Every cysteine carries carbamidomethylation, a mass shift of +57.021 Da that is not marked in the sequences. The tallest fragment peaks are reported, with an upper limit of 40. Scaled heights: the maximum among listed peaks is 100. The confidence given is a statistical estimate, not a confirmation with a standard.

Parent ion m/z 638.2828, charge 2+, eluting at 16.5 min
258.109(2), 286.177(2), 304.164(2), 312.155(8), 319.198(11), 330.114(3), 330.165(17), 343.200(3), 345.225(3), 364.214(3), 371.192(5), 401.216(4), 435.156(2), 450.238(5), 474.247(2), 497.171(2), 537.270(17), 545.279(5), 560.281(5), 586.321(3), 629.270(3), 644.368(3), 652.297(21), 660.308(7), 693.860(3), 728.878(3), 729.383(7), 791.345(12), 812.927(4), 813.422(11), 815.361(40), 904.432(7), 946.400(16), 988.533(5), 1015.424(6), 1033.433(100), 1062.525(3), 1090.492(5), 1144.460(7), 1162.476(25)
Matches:
1) IESMYDSMTAK | 99%
Modifications: none; Theoretical neutral mass: 1274.5523 Da; Explained intensity: 71%; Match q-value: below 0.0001; Protein match: Signal recognition particle protein (ffh, A0AAE6G2Y4); Location: 382-392; Species: Myxococcus xanthus; Measured neutral mass: 1274.551 Da; Stretches of unproven order: T9-K11
Labelled peaks: {"312.155": "b3-H2O", "319.198": "y3", "330.165": "b3", "435.156": "internal-DSMT", "450.238": "y4", "497.171": "internal-SMYD", "537.270": "y5", "652.297": "y6", "815.361": "y7", "946.400": "y8", "1015.424": "y9-H2O", "1033.433": "y9", "1144.460": "y10-H2O", "1162.476": "y10"}

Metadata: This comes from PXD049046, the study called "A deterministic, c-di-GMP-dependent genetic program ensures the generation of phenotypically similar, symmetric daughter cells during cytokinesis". Sample organism: Myxococcus xanthus. The study asks how the diguanylate cyclase DmxA is recruited to the cell division site in Myxococcus xanthus and how its cytokinesis-timed c-di-GMP burst yields phenotypically similar daughter cells. Proximity labelling with miniTurbo-tagged baits (DmxA, FtsK) versus an sfGFP-miniTurbo control was used in cephalexin-treated cells to find divisome partners. Sample conditions: material: cells; treatment: biotin 100 µM and cephalexin 35 µg/ml; time: 4 h; medium: 1% CTT liquid medium; extract: streptavidin enrichment of biotinylated proteins, on-bead tryptic digest. The proteins were cleaved with trypsin. The fragmentation method was HCD, and the measurements were made on Orbitrap Exploris 480.